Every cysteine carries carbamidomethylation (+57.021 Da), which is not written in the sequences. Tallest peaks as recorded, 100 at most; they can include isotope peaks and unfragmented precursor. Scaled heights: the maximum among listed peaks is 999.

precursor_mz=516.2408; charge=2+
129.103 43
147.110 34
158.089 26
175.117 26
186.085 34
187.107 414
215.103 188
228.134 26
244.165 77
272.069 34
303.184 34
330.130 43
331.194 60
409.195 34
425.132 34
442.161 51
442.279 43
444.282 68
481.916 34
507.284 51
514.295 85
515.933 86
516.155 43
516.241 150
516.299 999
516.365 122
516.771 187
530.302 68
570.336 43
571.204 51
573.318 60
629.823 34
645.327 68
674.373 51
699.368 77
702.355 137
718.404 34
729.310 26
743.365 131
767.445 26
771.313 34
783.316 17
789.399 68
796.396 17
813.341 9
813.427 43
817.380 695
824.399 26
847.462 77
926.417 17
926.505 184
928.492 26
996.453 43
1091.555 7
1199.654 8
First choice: DVDGDNIQR
Probability correct: 99%
Formula: C40H66N14O18
Calculated monoisotopic mass: 1030.4680 Da
Precursor error: -0.9 ppm
Bonds covered: 6 of 8
Residues the ladder does not order: D1-V2, N6-I7
Identified fragments: 175.117 = y(1), 187.107 = a(2), 215.103 = b(2), 228.134 = int. NI, 330.130 = b(3), 409.195 = y(7) 2+, 516.241 = p 2+, 530.302 = y(4), 645.327 = y(5), 702.355 = y(6), 729.310 = b(7), 817.380 = y(7)

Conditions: Experimental condition: organism: Schwanniomyces etchellsii; strain: CECT 11406; material: yeast cells. The peptides come from proteins digested with trypsin. The instrument in this experiment was TripleTOF 6600+.